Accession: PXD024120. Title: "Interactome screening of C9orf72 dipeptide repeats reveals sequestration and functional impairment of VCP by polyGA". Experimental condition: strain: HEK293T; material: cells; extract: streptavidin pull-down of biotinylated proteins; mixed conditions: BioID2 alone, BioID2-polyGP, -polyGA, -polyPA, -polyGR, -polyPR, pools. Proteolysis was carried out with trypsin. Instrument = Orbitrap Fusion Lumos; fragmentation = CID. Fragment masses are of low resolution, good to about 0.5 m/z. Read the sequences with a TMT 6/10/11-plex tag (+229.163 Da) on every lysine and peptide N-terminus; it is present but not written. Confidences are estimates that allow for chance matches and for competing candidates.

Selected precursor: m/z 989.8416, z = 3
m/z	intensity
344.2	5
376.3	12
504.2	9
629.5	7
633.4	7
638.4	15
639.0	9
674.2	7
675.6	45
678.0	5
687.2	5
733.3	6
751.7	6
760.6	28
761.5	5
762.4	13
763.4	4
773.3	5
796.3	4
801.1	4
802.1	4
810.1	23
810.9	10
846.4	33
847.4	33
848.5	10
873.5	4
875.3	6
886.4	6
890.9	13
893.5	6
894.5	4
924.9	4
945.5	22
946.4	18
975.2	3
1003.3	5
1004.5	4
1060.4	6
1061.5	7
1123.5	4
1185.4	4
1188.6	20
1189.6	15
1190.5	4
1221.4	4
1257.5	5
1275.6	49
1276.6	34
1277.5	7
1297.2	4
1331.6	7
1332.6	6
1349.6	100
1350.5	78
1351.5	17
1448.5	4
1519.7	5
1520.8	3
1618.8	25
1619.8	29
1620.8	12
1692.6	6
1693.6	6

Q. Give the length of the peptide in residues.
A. Its length is 22 residues.

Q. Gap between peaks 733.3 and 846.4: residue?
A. For a gap of 113.1, the match is leucine or isoleucine (L/I), with residue mass 113.1.

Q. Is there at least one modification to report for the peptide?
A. Negative.

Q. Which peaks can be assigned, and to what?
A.
376.3	y1
504.2	y2
633.4	y3
638.4	b10++
675.6	y9++
678.0	b11-H2O++
733.3	b5
760.6	b12++
762.4	y4
763.4	y4 isotope
801.1	b13-H2O++
810.1	b13++
846.4	b6
875.3	y5-H2O
890.9	y13++
893.5	y5
894.5	y5 isotope
945.5	b7 or y14-H2O++
1060.4	b8
1061.5	y16++
1123.5	y7
1188.6	b9
1189.6	b9 isotope
1257.5	b10-H2O
1275.6	b10
1276.6	b10 isotope
1331.6	y9-H2O
1349.6	y9
1350.5	y9 isotope
1448.5	y10
1519.7	b12
1520.8	b12 isotope
1618.8	b13
1619.8	b13 isotope

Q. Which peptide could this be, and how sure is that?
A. GVFEAIVDQSPFVPEETMEEQK
Confidence: 0.99